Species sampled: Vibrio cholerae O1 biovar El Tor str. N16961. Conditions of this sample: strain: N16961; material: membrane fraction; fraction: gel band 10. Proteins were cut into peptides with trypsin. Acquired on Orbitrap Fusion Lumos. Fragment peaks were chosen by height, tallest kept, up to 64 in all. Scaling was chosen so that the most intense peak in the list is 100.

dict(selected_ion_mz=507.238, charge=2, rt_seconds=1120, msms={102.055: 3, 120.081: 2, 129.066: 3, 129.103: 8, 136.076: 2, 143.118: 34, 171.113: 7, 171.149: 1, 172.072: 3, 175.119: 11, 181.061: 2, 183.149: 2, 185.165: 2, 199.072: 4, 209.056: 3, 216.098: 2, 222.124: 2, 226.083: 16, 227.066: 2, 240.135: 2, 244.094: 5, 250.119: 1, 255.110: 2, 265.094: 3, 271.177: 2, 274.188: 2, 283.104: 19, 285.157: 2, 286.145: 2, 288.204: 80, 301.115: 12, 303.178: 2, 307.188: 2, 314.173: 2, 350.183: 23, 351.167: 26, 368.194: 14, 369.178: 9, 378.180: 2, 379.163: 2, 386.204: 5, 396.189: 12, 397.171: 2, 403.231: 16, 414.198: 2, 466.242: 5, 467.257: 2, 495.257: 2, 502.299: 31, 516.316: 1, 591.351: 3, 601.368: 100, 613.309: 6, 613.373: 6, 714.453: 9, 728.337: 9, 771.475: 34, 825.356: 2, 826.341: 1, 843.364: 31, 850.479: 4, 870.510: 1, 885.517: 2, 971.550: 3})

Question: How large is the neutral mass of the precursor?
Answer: From (m/z − 1.00728) × 2 we get 1012.461 Da.

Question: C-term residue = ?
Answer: Arginine, written R.

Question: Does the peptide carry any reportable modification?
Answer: Nope.

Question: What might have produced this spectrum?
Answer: GIDDFYQR
Match confidence: 99%

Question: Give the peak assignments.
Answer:
  175.119 y1
  303.178 y2
  466.242 y3
  613.309 y4
  728.337 y5
  843.364 y6
  171.113 b2
  825.356 y6-H2O
  826.341 y6-NH3
  143.118 a2
  120.081 imm(F)
  136.076 imm(Y)
Likely interfering peptide: ENGIVVDIR [z=2] - b2 244.094, y2 288.204, b3 301.115, y3 403.231, b4 414.198, y4 502.299, y5 601.368, y6 714.453, y7 771.475, y8 885.517